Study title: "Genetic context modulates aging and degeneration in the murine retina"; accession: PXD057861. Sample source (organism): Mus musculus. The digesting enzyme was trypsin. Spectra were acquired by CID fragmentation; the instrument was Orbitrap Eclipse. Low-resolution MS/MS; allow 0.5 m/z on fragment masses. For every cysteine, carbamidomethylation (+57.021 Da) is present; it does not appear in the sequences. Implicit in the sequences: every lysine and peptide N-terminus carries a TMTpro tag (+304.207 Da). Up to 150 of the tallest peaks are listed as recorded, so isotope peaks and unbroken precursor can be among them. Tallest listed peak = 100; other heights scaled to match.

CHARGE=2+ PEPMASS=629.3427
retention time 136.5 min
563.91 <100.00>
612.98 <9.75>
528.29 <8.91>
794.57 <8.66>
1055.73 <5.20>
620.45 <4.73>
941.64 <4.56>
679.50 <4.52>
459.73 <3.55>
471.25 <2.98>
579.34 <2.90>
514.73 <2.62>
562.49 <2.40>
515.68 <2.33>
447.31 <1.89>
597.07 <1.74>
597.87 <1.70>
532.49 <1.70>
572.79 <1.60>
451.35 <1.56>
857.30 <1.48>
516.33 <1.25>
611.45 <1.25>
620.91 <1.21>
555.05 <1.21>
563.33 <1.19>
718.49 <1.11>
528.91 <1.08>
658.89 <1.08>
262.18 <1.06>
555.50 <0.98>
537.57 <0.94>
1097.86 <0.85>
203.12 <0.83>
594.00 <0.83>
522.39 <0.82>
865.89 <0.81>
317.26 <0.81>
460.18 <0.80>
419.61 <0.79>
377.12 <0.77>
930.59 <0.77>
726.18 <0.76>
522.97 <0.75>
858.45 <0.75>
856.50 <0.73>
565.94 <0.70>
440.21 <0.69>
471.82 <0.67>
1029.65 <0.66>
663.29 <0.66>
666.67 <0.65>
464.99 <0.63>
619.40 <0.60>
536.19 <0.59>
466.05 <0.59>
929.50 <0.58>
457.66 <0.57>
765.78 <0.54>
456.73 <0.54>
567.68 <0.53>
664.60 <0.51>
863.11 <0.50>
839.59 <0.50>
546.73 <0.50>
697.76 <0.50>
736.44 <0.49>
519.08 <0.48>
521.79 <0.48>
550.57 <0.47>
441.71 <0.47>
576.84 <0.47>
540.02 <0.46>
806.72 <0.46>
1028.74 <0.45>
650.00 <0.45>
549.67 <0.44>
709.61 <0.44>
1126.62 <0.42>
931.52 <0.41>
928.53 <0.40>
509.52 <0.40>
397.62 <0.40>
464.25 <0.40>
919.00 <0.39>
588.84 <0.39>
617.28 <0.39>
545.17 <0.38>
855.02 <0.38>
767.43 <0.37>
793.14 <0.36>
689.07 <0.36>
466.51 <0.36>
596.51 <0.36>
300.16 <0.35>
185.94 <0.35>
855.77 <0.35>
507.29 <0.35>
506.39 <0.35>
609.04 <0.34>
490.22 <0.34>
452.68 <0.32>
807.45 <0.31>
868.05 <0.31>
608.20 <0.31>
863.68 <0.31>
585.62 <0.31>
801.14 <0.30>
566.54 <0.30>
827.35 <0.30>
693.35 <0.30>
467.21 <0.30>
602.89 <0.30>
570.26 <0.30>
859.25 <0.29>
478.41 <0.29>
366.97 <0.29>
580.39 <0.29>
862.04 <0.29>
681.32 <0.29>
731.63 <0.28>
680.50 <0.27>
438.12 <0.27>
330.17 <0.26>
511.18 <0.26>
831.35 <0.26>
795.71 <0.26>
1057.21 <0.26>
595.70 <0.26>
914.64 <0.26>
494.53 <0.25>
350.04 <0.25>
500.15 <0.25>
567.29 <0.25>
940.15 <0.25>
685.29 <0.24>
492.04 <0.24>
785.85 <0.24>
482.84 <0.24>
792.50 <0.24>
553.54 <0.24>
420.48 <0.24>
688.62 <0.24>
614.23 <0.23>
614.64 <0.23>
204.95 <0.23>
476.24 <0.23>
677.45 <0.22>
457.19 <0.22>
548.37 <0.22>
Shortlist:
1. NIFDFNAI [low]
2. NIFDFNAL [low]
Leucine and isoleucine cannot be told apart here.
Measured neutral mass: 1256.671 Da
Matched peaks for the first candidate: y5-NH3 at 562.49, y5-NH3 isotope at 563.33, y5 at 579.34, y5 isotope at 580.39, p-H2O^2+ at 620.45, b3 at 679.50, b3 isotope at 680.50, b4 at 794.57, b4 isotope at 795.71, b5 at 941.64, b6 at 1055.73